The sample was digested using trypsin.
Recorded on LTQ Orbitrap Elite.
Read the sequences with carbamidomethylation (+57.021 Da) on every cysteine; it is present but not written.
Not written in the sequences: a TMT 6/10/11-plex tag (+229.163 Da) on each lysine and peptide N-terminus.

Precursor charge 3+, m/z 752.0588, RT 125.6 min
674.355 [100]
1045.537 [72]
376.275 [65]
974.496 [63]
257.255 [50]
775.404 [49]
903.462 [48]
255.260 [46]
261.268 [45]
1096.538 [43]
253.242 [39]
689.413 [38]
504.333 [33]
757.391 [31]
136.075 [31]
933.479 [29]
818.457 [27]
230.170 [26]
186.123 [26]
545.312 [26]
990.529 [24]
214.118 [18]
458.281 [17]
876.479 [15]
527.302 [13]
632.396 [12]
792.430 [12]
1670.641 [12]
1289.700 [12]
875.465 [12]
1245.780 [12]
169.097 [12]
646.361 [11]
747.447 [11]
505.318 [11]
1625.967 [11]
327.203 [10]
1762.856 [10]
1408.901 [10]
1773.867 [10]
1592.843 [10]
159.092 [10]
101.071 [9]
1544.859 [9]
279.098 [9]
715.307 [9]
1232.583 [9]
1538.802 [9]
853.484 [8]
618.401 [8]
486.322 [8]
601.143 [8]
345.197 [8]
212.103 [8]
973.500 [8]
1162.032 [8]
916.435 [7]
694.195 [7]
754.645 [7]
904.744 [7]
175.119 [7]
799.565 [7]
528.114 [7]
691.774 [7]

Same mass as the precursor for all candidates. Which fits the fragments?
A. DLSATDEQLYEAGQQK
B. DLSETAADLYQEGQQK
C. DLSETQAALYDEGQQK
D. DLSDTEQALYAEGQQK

Candidate C: DLSETQAALYDEGQQK.

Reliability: 99%
Peak assignments: 101.071 (Imm-Q), 136.075 (Imm-Y), 230.170 (tag ion), 279.098 (int YD), 345.197 (b1), 376.275 (y1), 458.281 (b2), 486.322 (y2-H2O), 504.333 (y2), 527.302 (b3-H2O), 545.312 (b3), 632.396 (y3), 646.361 (a4), 674.355 (b4), 689.413 (y4), 757.391 (b5-H2O), 775.404 (b5), 818.457 (y5), 875.465 (a6), 903.462 (b6), 933.479 (y6), 974.496 (b7), 1045.537 (b8), 1096.538 (y7)